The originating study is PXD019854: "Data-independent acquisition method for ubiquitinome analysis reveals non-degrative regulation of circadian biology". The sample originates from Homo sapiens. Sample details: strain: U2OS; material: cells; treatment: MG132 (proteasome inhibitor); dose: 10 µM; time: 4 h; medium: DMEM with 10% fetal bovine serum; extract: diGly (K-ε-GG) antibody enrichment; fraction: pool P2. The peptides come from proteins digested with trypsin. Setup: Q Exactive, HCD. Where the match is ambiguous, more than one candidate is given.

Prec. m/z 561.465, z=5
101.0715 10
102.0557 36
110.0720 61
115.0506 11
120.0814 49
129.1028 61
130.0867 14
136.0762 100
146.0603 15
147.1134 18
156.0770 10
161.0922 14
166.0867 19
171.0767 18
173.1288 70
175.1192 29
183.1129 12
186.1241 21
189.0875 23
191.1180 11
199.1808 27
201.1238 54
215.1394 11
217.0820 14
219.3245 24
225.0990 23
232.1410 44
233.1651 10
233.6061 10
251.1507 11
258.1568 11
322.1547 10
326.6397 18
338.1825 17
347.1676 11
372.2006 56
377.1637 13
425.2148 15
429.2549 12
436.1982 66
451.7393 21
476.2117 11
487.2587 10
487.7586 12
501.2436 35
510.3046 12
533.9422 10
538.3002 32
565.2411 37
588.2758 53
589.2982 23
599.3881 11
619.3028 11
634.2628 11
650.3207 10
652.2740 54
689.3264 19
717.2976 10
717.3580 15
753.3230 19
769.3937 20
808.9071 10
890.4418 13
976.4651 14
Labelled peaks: 175.1192 y1 +R; 322.1547 y2 +M(+15.99); 436.1982 y3 +N; 565.2411 y4 +E; 652.2740 y5 +S; 326.6397 y5(2+); 753.3230 y6 +T; 377.1637 y6(2+); 201.1238 b2 +SL; 425.2148 b4 +SH; 538.3002 b5 +L; 808.9071 b14(2+); 890.4418 b15(2+) +Y; 976.4651 b17(2+) +DG; 258.1568 y2-CH4SO; 372.2006 y3-CH4SO; 501.2436 y4-CH4SO; 588.2758 y5-CH4SO; 634.2628 y5-H2O; 689.3264 y6-CH4SO; 183.1129 b2-H2O; 173.1288 a2; 510.3046 a5; 161.0922 TS-CO internal; 171.0767 TS-H2O internal; 189.0875 TS internal; 217.0820 SE internal; 225.0990 SH internal; 251.1507 HL internal; 338.1825 LSH internal; 102.0557 E immonium; 110.0720 H immonium; 136.0762 Y immonium
Proposed sequence: SLSHLPLHSSK(+114.04)EDAYDGVTSENM(+15.99)R
Confidence: very strong, 99%
Formula: C116H183N35O44S | Calculated monoisotopic mass: 2802.2879 Da | Intensity explained: 64% | Bond coverage: 12 of 23 | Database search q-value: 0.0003 | Protein: Transmembrane protein 106B (TMEM106B, Q9NUM4) | Location: 4-27 | Species: Homo sapiens | Precursor neutral mass: 2802.289 Da | Order not shown by the fragments: S1-L2, S3-H4, P6-A14, D16-G17